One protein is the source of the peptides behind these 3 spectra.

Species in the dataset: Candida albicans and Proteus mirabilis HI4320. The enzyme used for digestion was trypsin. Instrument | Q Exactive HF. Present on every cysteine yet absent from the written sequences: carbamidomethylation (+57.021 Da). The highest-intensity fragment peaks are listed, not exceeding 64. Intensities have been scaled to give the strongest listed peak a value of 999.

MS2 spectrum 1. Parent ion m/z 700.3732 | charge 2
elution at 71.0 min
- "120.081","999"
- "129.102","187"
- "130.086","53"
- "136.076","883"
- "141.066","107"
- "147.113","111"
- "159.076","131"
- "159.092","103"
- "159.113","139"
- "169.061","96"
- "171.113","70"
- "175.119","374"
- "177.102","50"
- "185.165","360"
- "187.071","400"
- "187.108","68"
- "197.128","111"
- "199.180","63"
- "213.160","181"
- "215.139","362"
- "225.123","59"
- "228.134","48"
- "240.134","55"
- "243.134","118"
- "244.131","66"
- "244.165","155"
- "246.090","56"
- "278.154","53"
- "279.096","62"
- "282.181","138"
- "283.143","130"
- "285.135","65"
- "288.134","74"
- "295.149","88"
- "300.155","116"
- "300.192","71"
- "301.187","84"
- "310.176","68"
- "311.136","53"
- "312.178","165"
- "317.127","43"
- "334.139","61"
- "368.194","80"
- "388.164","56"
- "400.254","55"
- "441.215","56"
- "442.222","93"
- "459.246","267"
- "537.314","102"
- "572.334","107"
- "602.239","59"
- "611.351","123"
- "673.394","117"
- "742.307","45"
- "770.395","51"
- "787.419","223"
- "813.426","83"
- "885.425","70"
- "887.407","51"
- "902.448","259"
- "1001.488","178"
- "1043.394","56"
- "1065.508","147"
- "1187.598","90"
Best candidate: IVSVGMFEHVGPK
Probability: 0.99
Peaks accounted for:
imm. F	120.081
y(1)-H2O	129.102
y(1)-NH3	130.086
y(1)	147.113
a(2)	185.165
b(2)	213.160
internal-SVG	244.131
y(2)	244.165
b(3)-H2O	282.181
b(3)	300.192
y(3)	301.187
y(4)	400.254
y(5)	537.314
y(7)	813.426
y(9)	1001.488
y(11)	1187.598
Looks chimeric with: EGFYDNTIFHR (2+), giving y(1) 175.119, b(2) 187.071, y(2) 312.178, b(3) 334.139, y(3) 459.246, y(4) 572.334, y(6) 787.419, y(7) 902.448, y(8) 1065.508

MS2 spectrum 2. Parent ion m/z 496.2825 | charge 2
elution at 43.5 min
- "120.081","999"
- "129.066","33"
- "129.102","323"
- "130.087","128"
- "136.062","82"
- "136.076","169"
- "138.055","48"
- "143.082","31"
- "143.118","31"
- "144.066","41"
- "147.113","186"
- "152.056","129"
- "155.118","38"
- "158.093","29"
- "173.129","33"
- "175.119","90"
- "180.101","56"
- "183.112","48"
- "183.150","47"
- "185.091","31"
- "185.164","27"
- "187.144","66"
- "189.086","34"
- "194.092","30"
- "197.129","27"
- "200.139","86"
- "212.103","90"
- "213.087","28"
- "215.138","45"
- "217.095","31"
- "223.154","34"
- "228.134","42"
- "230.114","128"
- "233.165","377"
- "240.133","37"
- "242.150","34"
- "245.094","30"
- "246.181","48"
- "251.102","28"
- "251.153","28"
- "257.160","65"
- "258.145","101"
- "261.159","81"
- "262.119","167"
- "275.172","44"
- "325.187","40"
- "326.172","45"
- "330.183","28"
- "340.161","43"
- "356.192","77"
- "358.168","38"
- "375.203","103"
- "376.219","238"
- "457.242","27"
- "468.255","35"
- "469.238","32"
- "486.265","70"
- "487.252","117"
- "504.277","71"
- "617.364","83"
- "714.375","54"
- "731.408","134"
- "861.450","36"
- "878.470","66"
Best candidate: IFNLQTQK
Probability: 0.99
Peaks accounted for:
imm. F	120.081
y(1)-H2O	129.102
y(1)-NH3	130.087
y(1)	147.113
internal-NL-CO	200.139
internal-QT-H2O	212.103
internal-NL	228.134
internal-QT	230.114
a(2)	233.165
internal-LQ	242.150
y(2)-H2O	257.160
y(2)-NH3	258.145
b(2)	261.159
internal-FN	262.119
y(2)	275.172
internal-NLQ	356.192
b(3)	375.203
y(3)	376.219
internal-NLQT	457.242
y(4)-H2O	486.265
y(4)-NH3	487.252
y(4)	504.277
y(5)	617.364
y(6)-NH3	714.375
y(6)	731.408
y(7)-NH3	861.450
y(7)	878.470

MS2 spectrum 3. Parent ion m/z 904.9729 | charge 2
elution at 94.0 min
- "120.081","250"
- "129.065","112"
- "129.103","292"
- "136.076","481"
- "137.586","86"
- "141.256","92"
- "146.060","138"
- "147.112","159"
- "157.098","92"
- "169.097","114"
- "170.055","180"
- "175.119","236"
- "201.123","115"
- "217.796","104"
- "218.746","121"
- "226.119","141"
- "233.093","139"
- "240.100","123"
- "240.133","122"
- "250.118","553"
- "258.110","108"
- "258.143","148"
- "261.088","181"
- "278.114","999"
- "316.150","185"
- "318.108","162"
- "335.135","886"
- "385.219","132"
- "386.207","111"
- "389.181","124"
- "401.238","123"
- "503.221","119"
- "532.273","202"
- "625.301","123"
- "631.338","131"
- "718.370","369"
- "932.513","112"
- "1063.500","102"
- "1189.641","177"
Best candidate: NYGVSVTGVTISVEQQK
Probability: 0.99
Peaks accounted for:
y(1)-H2O	129.103
imm. Y	136.076
y(1)	147.112
internal-GV	157.098
internal-VT	201.123
internal-EQ-H2O	240.100
a(2)	250.118
internal-EQ	258.110
y(2)-NH3	258.143
b(2)-NH3	261.088
b(2)	278.114
internal-SVE	316.150
b(3)-NH3	318.108
b(3)	335.135
y(3)-H2O	385.219
y(3)-NH3	386.207
internal-VTIS	401.238
b(5)-H2O	503.221
y(4)	532.273
y(5)	631.338
y(6)	718.370
y(8)	932.513
y(11)	1189.641

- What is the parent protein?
  Cyclopropane-fatty-acyl-phospholipid synthase (cfa, B4EWN2, Proteus mirabilis).

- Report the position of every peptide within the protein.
  IFNLQTQK (104-111), NYGVSVTGVTISVEQQK (189-205), IVSVGMFEHVGPK (233-245).

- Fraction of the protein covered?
  Sequence coverage is 10% (38 of 384 residues).